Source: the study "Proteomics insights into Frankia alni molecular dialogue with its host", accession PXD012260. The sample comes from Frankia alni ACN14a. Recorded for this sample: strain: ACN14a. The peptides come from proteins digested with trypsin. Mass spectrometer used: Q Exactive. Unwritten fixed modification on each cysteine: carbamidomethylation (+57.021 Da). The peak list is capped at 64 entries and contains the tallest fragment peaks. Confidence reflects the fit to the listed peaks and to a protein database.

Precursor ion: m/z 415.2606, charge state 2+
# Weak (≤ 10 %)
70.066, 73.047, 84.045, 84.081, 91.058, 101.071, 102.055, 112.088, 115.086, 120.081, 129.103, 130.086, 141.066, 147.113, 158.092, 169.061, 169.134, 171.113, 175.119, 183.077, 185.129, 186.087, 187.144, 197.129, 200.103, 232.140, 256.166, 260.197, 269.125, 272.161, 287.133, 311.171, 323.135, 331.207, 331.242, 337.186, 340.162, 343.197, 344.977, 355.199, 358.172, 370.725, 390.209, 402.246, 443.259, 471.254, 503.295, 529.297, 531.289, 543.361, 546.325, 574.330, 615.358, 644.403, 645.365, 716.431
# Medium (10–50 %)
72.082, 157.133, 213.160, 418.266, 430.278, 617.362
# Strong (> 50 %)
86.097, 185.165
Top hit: LVAQSALK
Estimated confidence: high
Molecular formula: C37H68N10O11 | Monoisotopic mass: 828.5069 Da | From protein: Oxidoreductase short-chain type dehydrogenase/reductase (FRAAL4633, Q0RGW1) | Position in protein: 135-142 | Protein's organism: Frankia alni | Neutral mass: 828.507 Da
Matched peaks: imm. V (72.08), imm. Q-NH3 (84.05), imm. K-NH3 (84.08), imm. L/I (86.10), imm. Q (101.07), y1-H2O (129.10), y1-NH3 (130.09), y1 (147.11), int VA (171.11), a2 (185.17), int AQ (200.10), b2 (213.16), y2 (260.20), int AQS-H2O (269.13), int SAL (272.16), int AQS (287.13), int AQSA (358.17), y4 (418.27), y5-NH3 (529.30), y5 (546.33), y6 (617.36), y7 (716.43)
Looks chimeric with: LAAAIGASR, charge 2, m/z 415.25; its peaks: y1 (175.12), b2 (185.13), b3 (256.17), y4 (390.21), y5 (503.30), y6 (574.33), y7 (645.37)